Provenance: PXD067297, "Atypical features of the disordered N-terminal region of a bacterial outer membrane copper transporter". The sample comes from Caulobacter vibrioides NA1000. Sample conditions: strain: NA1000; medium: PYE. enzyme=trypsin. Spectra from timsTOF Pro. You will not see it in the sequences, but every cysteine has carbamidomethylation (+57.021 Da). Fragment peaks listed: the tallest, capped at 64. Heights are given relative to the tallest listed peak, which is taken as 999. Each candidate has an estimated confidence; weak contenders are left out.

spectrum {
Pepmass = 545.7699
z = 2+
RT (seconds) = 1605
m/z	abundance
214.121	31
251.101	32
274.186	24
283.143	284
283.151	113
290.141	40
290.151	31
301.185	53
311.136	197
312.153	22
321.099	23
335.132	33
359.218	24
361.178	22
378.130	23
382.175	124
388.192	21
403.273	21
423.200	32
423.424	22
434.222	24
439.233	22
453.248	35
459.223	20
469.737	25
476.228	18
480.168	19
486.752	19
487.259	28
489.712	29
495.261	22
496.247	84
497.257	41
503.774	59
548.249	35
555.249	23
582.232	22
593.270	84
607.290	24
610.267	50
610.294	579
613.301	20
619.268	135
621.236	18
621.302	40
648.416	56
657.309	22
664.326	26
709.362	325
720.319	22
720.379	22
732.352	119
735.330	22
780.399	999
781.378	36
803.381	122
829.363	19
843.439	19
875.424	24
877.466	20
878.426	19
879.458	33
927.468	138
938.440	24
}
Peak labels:
y3 +YTR 439.233
y4 +G 496.247
y5 +N 610.294
y6 +V 709.362
y7 +A 780.399
y8 +F 927.468
b2 +YF 311.136
b3 +A 382.175
y5-NH3 593.270
a2 283.143
int NGY 335.132
Candidate sequences: {"YFAVNGYTR": "99%"}
Chemical formula: C51H71N13O14
Theoretical neutral mass: 1089.5243 Da
Matched intensity: 61%
Backbone bonds with an ion: 6 of 8
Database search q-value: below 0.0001
Source protein: Transcription-repair-coupling factor (mfd, A0A0H3C9F5)
Species: Caulobacter vibrioides
Observed mass: 1089.525 Da
Order taken from the database: Y7-R9